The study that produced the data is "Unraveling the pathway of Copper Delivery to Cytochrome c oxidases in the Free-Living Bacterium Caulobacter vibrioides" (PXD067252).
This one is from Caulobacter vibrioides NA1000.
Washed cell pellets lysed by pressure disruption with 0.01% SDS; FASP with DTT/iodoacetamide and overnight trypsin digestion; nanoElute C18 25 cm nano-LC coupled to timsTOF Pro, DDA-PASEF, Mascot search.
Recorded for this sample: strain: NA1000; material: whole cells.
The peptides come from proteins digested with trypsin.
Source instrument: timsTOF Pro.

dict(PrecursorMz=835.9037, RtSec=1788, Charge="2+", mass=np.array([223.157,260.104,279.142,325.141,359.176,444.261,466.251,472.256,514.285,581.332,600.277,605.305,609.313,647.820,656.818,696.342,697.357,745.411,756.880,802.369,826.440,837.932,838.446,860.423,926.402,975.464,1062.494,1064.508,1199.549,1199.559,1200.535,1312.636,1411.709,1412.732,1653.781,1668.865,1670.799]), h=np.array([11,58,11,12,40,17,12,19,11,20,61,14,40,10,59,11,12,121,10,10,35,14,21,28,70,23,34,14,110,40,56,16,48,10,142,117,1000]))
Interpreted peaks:
260.104,b2
359.176,b3
444.261,a4
472.256,b4
600.277,y10^2
609.313,b5
647.820,y11-18^2
656.818,y11^2
696.342,b6
697.357,y12-18^2
745.411,y6
860.423,y7
926.402,b8
975.464,y8
1062.494,y9
1199.549,y10
1312.636,y11
1411.709,y12
1670.799,parent
Interpretation: C[Carbamidomethyl]VVIHSDDPIMTQR - 0.99
Theoretical neutral mass: 1669.7916 Da
Mass error: +0.7 ppm
Bonds covered: 7 of 13
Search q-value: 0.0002
Organism: Caulobacter vibrioides
Observed mass: 1669.793 Da